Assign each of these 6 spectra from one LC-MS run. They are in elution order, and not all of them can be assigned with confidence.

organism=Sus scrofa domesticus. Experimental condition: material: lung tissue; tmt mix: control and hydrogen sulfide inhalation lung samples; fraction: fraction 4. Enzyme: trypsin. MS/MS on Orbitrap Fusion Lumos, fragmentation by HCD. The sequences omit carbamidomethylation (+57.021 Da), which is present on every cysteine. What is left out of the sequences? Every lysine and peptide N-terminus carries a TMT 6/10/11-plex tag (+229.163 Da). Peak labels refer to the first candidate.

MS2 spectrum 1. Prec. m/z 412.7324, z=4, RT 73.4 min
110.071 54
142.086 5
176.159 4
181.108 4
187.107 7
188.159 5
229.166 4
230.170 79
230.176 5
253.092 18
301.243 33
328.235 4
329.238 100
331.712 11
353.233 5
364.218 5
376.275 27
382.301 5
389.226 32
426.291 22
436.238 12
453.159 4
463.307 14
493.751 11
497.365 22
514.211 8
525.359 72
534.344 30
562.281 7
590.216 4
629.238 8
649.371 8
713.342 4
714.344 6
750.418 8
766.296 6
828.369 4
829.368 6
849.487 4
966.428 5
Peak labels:
mz,ion
376.275,y1
463.307,y2
534.344,y3
649.371,y4
750.418,y5
849.487,y6
493.751,y7++
562.281,y8++
329.238,b1
426.291,b2
525.359,b3
331.712,b4++
301.243,a1
497.365,a3
453.159,internal-D[Cation:Na]VTD
110.071,imm. H
230.170,whole tag
Putative peptide: VPVHDVTDASK, carrying a sodium ion in place of a proton (+21.982 Da) at an undetermined site
Certainty: 90%

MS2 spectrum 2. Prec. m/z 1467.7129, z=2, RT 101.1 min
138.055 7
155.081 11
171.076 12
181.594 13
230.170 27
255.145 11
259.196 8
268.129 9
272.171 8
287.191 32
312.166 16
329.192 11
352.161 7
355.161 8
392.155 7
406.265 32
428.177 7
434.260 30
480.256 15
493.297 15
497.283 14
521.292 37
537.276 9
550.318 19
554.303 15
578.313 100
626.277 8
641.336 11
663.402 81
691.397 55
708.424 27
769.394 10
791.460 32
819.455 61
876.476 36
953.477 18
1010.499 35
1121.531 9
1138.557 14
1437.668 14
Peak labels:
mz,ion
272.171,y2
329.192,y3
497.283,y5
554.303,y6
641.336,y7
769.394,y9
953.477,y11
1010.499,y12
1138.557,y13
1437.668,y16
287.191,b1
434.260,b2
521.292,b3
578.313,b4
691.397,b5
819.455,b6
876.476,b7
255.145,y2-NH3
312.166,y3-NH3
480.256,y5-NH3
537.276,y6-NH3
1121.531,y13-NH3
259.196,a1
406.265,a2
493.297,a3
550.318,a4
663.402,a5
791.460,a6
155.081,internal-GP
171.076,internal-P[Oxidation]G
268.129,internal-GPP[Oxidation]
355.161,internal-PP[Oxidation]GS
428.177,internal-P[Oxidation]GEQ
230.170,whole tag
Putative peptide: GFSGLQGPP[Oxidation]GPP[Oxidation]GSP[Oxidation]GEQGPSGASGPAGPR
Certainty: 55%

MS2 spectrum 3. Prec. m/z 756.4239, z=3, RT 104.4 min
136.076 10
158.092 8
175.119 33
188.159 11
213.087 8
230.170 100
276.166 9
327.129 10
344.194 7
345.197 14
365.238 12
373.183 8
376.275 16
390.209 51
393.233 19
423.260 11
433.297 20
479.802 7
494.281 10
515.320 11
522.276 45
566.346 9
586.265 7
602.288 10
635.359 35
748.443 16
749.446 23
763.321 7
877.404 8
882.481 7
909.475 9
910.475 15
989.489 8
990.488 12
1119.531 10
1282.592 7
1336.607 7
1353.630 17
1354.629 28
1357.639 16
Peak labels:
mz,ion
376.275,y1
433.297,y2
423.260,b3++
479.802,b4++
515.320,b5++
230.170,whole tag
Putative peptide: KEEIATMETINN[Deamidated]GK via the M+1 peak
Certainty: 55%
Lower-ranked matches: KEEIATMETIN[Deamidated]NGK via the M+1 peak [5%]

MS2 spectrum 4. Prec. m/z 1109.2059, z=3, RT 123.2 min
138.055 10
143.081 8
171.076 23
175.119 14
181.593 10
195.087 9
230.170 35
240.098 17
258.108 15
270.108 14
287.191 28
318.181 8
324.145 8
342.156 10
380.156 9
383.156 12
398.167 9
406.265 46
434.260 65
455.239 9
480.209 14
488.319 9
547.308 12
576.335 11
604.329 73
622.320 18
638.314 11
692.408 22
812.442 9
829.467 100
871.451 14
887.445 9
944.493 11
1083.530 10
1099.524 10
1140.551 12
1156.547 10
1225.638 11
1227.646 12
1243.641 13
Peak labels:
mz,ion
175.119,y1
488.319,y4
692.408,y6
829.467,y7
944.493,y8
1243.641,y11
622.320,y11++
287.191,b1
434.260,b2
547.308,b3
604.329,b4
871.451,b7
1083.530,b9
1140.551,b10
812.442,y7-NH3
1225.638,y11-H2O
406.265,a2
576.335,a4
143.081,internal-P[Oxidation]G-CO
171.076,internal-P[Oxidation]G
195.087,internal-HG
240.098,internal-P[Oxidation]GS-H2O
258.108,internal-P[Oxidation]GS
270.108,internal-GPD
318.181,internal-GFL
342.156,internal-HGF
383.156,internal-P[Oxidation]GPD
455.239,internal-HGFL
480.209,internal-PP[Oxidation]GPD
230.170,whole tag
Putative peptide: GFP[Oxidation]GPP[Oxidation]GPDGLP[Oxidation]GSM[Oxidation]GPP[Oxidation]GTP[Oxidation]SVDHGFLVTR
Certainty: 20%
Lower-ranked matches: GFP[Oxidation]GPP[Oxidation]GPDGLP[Oxidation]GSMGP[Oxidation]P[Oxidation]GTP[Oxidation]SVDHGFLVTR [5%]; GFP[Oxidation]GPP[Oxidation]GP[Oxidation]DGLP[Oxidation]GSMGPP[Oxidation]GTP[Oxidation]SVDHGFLVTR [5%]
Too few site-determining ions to place the modification firmly.

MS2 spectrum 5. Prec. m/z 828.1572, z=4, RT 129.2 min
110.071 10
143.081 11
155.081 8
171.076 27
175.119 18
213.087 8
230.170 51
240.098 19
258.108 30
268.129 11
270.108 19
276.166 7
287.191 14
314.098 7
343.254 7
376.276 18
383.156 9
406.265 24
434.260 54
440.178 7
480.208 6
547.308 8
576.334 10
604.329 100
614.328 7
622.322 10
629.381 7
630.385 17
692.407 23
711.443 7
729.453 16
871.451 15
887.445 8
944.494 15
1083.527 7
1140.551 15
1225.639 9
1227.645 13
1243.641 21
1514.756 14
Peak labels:
mz,ion
175.119,y1
276.166,y2
692.407,y6
944.494,y8
1243.641,y11
622.322,y11++
1514.756,y14
287.191,b1
434.260,b2
547.308,b3
604.329,b4
871.451,b7
1083.527,b9
1140.551,b10
1225.639,y11-H2O
406.265,a2
576.334,a4
143.081,internal-P[Oxidation]G-CO
155.081,internal-GP
171.076,internal-P[Oxidation]G
213.087,internal-PD
240.098,internal-P[Oxidation]GS-H2O
258.108,internal-P[Oxidation]GS
268.129,internal-P[Oxidation]GP
270.108,internal-GPD
383.156,internal-P[Oxidation]GPD
440.178,internal-P[Oxidation]GPDG
480.208,internal-PP[Oxidation]GPD
110.071,imm. H
230.170,whole tag
Putative peptide: GFP[Oxidation]GPP[Oxidation]GPDGLP[Oxidation]GSMGPP[Oxidation]GTP[Oxidation]SVDHGFLVTR
Certainty: 25%
Lower-ranked matches: GFP[Oxidation]GPP[Oxidation]GPDGLPGSM[Oxidation]GPP[Oxidation]GTP[Oxidation]SVDHGFLVTR [5%]
Too few site-determining ions to place the modification firmly.

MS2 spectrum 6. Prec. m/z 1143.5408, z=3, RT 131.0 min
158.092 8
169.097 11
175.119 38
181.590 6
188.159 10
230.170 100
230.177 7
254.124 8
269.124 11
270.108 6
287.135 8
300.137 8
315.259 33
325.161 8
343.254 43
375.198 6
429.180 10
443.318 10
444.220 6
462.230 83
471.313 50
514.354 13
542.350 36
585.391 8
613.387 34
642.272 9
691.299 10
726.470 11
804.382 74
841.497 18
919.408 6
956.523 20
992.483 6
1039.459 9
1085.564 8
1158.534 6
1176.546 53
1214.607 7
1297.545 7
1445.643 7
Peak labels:
mz,ion
175.119,y1
375.198,y3
462.230,y4
691.299,y7
804.382,y8
919.408,y9
1176.546,y12
1445.643,y15
343.254,b1
471.313,b2
542.350,b3
613.387,b4
726.470,b5
841.497,b6
956.523,b7
1085.564,b8
1214.607,b9
992.483,b17++
158.092,y1-NH3
287.135,y2-NH3
444.220,y4-H2O
1158.534,y12-H2O
315.259,a1
443.318,a2
514.354,a3
585.391,a4
169.097,internal-PA
270.108,internal-PGN[Deamidated]
300.137,internal-PAM
429.180,internal-PAME
230.170,whole tag
Putative peptide: LQAALDDEEAGGRPAMEPGN[Deamidated]GSLDLGGDSAER
Certainty: 90%
Monoisotopic mass: 3427.6001 Da
Explained intensity: 91%